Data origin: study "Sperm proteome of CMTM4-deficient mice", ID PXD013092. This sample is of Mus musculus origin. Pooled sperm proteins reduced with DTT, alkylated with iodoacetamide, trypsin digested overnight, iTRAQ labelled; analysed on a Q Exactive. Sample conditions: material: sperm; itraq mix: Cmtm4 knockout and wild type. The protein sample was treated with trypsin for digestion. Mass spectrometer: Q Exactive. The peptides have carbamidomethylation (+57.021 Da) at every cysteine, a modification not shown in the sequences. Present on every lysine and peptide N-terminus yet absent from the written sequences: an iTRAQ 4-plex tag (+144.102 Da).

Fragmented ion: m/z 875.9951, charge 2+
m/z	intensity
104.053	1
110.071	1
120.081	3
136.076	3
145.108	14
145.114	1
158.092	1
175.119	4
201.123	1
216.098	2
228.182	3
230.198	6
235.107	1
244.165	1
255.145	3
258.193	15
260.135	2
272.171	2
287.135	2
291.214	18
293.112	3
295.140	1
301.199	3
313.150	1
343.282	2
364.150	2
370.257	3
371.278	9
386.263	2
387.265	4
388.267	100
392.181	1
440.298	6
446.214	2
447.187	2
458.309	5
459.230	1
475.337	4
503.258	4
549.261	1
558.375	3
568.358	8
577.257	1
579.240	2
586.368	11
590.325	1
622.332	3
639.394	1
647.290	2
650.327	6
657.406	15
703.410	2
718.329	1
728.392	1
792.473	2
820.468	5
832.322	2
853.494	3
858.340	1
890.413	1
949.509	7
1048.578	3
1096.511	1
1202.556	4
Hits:
  LISQAYEVLSDPK, probability 0.99
Formula: C74[13C]6H131N17[15N]2O24; Error: +0.0 ppm; Intensity explained: 76%; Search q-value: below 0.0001; Protein: DnaJ homolog subfamily A member 4 (Dnaja4, Q9JMC3); Taxon: Mus musculus
Fragment assignments: {"imm(Y)": 136.076, "cleaved tag": 145.108, "int(IS)": 201.123, "int(SQ)": 216.098, "a1": 230.198, "int(AY)": 235.107, "b1": 258.193, "int(SQA)": 287.135, "y1": 291.214, "int(YE)": 293.112, "a2": 343.282, "int(AYE)": 364.150, "y2-H2O": 370.257, "b2": 371.278, "y2": 388.267, "int(YEV)": 392.181, "b3-H2O": 440.298, "b3": 458.309, "a4": 558.375, "b4-H2O": 568.358, "b4": 586.368, "y4": 590.325, "b5-H2O": 639.394, "b5": 657.406, "y5": 703.410, "a6": 792.473, "b6": 820.468, "b7": 949.509, "b8": 1048.578}